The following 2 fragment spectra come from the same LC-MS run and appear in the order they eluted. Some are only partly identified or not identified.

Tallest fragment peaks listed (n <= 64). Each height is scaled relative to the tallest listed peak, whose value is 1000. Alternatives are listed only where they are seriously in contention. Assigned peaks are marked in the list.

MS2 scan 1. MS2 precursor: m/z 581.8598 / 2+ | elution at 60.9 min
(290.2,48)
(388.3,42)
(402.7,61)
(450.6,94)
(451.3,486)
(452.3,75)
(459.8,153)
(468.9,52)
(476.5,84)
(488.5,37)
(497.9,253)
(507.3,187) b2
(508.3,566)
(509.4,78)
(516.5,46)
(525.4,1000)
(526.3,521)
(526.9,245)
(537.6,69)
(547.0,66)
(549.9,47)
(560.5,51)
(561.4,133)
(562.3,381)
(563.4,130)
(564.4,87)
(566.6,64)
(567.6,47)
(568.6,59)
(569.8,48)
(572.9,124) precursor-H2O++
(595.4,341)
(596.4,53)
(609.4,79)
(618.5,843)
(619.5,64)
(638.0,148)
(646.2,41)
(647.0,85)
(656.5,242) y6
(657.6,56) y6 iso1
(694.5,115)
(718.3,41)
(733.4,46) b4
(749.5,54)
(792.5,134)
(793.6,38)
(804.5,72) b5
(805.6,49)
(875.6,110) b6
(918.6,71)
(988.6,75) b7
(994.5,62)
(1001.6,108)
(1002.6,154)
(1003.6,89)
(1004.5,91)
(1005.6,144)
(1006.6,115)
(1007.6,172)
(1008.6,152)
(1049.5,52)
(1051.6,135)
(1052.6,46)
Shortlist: {"(tmtpro)-SDLLAAIR": "medium"}

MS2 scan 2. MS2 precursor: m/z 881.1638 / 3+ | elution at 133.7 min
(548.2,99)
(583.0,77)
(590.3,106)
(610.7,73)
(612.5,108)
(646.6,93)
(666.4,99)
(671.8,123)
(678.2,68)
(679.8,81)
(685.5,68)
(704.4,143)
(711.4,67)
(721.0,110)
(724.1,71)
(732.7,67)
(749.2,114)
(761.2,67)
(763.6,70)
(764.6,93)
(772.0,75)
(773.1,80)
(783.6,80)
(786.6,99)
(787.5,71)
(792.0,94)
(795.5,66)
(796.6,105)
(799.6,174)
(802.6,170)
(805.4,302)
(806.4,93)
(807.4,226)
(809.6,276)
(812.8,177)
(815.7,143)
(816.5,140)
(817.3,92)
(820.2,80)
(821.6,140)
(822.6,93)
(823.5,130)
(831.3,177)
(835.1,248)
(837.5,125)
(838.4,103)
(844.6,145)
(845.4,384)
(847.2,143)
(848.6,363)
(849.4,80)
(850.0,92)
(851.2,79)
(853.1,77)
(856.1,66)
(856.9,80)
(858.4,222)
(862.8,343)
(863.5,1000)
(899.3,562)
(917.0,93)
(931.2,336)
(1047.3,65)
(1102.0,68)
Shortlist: no confident match

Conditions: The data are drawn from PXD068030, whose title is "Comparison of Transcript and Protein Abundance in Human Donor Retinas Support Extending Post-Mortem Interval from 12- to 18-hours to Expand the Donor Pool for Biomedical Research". The biological source of the sample is Homo sapiens. Conditions of this sample: material: retina (macular punch inferior to fovea); mixed in multiplex: post-mortem interval 12 h and 18 h, 7 donors; fraction: high pH fraction 29% acetonitrile. For digestion, trypsin was used. Instrument: Orbitrap Eclipse; fragmentation: CID. Fragment tolerance: 0.5 m/z.